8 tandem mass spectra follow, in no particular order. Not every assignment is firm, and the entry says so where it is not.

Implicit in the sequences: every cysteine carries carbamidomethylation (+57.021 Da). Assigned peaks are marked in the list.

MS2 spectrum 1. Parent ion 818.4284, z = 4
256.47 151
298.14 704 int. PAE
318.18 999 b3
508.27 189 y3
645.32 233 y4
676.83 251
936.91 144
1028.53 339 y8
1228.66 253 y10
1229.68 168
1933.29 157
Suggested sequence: FAVFPAEKPDLADNSVDLITVAQALHWFR, 60%

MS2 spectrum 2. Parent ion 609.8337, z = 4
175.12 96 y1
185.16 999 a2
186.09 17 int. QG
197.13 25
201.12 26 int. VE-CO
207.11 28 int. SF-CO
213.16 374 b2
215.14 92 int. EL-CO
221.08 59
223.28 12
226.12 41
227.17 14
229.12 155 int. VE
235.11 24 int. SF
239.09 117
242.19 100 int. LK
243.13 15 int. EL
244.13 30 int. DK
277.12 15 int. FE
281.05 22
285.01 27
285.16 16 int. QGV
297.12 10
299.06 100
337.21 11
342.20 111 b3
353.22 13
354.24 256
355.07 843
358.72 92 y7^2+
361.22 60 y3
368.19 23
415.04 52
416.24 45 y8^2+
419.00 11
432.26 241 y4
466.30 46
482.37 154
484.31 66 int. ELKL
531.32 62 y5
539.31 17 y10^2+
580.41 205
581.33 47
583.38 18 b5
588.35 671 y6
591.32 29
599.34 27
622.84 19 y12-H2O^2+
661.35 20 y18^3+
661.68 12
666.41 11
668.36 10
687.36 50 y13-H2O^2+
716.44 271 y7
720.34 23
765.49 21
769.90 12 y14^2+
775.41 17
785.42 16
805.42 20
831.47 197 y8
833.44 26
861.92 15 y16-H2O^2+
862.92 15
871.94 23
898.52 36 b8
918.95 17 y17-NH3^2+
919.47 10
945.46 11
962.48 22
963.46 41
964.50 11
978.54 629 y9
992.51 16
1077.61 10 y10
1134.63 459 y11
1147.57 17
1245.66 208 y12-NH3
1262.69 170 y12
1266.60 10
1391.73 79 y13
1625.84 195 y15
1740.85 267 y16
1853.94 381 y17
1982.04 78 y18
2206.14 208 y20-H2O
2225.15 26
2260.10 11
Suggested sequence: IVELKLDSFEQGVFDKGVASVR, 99%
Chemical formula: C110H178N28O34; Calculated mass: 2435.3060 Da; Bond coverage: 19 of 21; Protein match: Malate dehydrogenase (mdh, A0A060HG74); Location: 275-296

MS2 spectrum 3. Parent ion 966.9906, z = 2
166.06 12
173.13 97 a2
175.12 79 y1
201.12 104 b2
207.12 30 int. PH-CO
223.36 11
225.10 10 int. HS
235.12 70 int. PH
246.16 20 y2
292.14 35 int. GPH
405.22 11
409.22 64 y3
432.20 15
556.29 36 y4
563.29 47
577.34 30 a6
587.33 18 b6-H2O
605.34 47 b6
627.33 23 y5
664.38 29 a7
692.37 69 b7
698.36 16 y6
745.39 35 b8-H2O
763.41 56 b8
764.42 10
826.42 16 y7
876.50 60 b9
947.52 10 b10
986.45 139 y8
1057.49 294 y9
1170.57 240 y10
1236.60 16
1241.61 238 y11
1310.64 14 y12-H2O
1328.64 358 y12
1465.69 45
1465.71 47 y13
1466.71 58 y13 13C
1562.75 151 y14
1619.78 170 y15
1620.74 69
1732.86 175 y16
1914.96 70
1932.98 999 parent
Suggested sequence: SILGPHSAIACQAAFYAR, 99%
Chemical formula: C86H133N25O24S; Calculated mass: 1931.9676 Da; Bond coverage: 16 of 17; Protein match: Putative electron transfer flavoprotein, subunit beta (etfB, A0A060HJ67); Location: 36-53

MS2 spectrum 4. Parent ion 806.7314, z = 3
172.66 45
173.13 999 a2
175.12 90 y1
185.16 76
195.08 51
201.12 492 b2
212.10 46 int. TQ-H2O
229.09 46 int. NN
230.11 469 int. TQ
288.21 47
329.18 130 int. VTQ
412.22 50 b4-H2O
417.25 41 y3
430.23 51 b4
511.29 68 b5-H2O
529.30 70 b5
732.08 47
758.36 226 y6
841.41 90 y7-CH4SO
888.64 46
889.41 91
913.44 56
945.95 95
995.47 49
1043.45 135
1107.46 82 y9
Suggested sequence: TVTQVLAENNIKSDM(ox)PEDLER, 90%
Chemical formula: C100H168N28O39S; Calculated mass: 2417.1744 Da; Bond coverage: 7 of 20; Protein match: Small ribosomal subunit protein uS15 (rps15p, A0A060HM48); Location: 70-90

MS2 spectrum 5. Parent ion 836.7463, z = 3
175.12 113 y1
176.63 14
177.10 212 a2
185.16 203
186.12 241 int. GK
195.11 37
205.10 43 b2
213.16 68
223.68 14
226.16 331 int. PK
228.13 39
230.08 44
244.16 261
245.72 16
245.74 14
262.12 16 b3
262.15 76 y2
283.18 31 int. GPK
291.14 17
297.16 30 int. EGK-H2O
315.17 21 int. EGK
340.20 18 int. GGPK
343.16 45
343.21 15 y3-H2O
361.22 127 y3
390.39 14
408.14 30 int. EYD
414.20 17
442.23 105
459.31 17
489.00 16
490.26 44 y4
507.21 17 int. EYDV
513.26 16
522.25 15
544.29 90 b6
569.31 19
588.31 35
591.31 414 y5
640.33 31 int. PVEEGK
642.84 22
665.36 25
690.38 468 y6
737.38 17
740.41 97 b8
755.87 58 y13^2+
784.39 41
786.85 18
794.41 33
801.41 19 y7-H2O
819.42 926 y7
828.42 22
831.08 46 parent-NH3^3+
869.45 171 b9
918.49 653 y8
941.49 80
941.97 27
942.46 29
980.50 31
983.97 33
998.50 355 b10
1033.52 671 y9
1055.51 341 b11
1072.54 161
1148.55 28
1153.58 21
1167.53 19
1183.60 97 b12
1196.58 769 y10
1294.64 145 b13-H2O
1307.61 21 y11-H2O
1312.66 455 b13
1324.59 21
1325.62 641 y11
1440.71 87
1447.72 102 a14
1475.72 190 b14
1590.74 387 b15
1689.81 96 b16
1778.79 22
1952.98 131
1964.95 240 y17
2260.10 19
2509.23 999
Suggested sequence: GFGGPKPVEEGKEYDVEVTEVSR, 99%
Chemical formula: C110H170N28O39; Calculated mass: 2507.2180 Da; Bond coverage: 18 of 22; Protein match: Deoxyribonuclease/rho motif-related TRAM domain containing protein (NVIE_009570, A0A060HET4); Location: 17-39

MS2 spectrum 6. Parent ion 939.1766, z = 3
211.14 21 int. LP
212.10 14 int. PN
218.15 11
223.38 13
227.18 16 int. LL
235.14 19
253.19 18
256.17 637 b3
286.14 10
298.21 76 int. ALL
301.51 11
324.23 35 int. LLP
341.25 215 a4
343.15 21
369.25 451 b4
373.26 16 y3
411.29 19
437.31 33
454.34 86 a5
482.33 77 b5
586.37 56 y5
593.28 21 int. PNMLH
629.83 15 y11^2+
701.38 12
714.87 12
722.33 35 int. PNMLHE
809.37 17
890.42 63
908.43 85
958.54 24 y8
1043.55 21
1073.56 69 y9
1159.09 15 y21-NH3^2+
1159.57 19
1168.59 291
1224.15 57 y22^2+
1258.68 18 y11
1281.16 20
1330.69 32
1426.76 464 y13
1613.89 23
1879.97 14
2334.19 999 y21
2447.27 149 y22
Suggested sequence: LAALLPNMLHESVPAGKDEKDNVVVR, 90%
Chemical formula: C123H207N35O38S; Calculated mass: 2814.5062 Da; Bond coverage: 9 of 25; Protein match: Serine--tRNA ligase (serS, A0A060HD38); Location: 99-124

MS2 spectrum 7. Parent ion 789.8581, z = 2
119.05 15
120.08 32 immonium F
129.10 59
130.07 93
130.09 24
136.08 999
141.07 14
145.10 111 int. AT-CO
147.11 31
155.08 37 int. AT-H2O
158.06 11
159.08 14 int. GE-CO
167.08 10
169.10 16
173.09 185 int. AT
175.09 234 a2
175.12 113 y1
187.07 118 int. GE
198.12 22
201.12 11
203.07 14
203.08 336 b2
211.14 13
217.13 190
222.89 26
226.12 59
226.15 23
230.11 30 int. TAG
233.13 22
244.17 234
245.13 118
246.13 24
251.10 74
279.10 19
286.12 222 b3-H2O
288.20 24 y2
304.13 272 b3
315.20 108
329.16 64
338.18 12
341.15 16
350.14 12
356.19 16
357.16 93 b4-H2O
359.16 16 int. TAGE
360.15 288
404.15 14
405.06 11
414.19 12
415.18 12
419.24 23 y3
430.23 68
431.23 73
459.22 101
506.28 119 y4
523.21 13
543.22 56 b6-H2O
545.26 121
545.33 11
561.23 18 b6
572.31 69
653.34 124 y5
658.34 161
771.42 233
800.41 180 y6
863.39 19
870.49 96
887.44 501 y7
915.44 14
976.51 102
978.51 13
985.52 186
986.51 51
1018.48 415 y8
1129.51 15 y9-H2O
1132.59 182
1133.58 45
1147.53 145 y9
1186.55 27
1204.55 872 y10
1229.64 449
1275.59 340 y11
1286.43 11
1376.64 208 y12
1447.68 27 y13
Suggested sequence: MATAGEMSFFSMLR, 99%
Chemical formula: C68H107N17O20S3; Calculated mass: 1577.7040 Da; Bond coverage: 13 of 13; Protein match: 50S ribosomal protein L10e (rpl10e, A0A060HGS7); Location: 70-83

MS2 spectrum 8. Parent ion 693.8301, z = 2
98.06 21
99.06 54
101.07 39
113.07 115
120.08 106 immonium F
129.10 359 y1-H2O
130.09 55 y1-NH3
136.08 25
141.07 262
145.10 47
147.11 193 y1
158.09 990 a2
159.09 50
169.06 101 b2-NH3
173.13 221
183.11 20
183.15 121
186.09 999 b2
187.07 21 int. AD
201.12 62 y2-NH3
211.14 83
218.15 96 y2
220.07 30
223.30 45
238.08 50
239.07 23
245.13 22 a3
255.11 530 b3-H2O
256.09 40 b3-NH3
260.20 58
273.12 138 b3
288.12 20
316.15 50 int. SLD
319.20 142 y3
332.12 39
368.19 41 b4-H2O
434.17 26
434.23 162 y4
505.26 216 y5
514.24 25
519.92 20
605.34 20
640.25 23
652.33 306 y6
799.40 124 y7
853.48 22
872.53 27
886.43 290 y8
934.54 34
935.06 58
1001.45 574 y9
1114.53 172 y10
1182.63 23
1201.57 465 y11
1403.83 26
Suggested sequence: NASLDSFFADTAK, 99%
Chemical formula: C61H91N15O22; Calculated mass: 1385.6463 Da; Bond coverage: 11 of 12; Protein match: Protein pelota homolog (pelA, A0A060HN38); Location: 209-221

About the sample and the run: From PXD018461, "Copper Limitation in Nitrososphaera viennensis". The sample derives from Nitrososphaera viennensis EN76. Enzyme: trypsin. For these measurements the instrument was Q Exactive Plus. Note that fragments of known charge are reported as if singly charged.